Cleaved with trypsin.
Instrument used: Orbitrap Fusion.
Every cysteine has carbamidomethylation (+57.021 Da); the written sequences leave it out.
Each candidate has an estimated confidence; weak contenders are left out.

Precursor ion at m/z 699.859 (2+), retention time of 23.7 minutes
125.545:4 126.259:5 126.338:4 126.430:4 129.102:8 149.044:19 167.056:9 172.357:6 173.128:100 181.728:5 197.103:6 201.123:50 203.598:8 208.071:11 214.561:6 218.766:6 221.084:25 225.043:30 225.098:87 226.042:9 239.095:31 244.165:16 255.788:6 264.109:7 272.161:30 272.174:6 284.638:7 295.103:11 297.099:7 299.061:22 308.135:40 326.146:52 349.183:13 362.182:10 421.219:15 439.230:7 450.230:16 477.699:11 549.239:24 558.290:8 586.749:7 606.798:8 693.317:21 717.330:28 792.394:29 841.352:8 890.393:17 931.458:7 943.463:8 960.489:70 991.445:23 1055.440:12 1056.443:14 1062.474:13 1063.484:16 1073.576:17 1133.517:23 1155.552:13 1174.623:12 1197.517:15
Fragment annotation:
m/z 244.17: y2
m/z 558.29: y5
m/z 792.39: y7
m/z 960.49: y9
m/z 1073.58: y10
m/z 1174.62: y11
m/z 225.10: b2
m/z 326.15: b3
m/z 439.23: b4
m/z 421.22: b8(2+)
m/z 1155.55: b11
m/z 129.10: y1-H2O
m/z 943.46: y9-NH3
m/z 308.14: b3-H2O
m/z 197.10: a2
m/z 549.24: int. PHNAE
Peptide matches:
1. SHTLPAPHNAEPK, 0.99
Monoisotopic mass: 1397.7052 Da; Share of listed intensity explained: 37%; Precursor neutral mass: 1397.703 Da; Order not shown by the fragments: S1-H2, P5-A6, P7-H8, N9-E11, P12-K13
Probably co-isolated: TVAATNM[Oxidation]NETSSR (2+, m/z 699.32): b2 201.12, b3 272.16, y3 349.18, y4 450.23, y6 693.32, y9 1055.44, y11 1197.52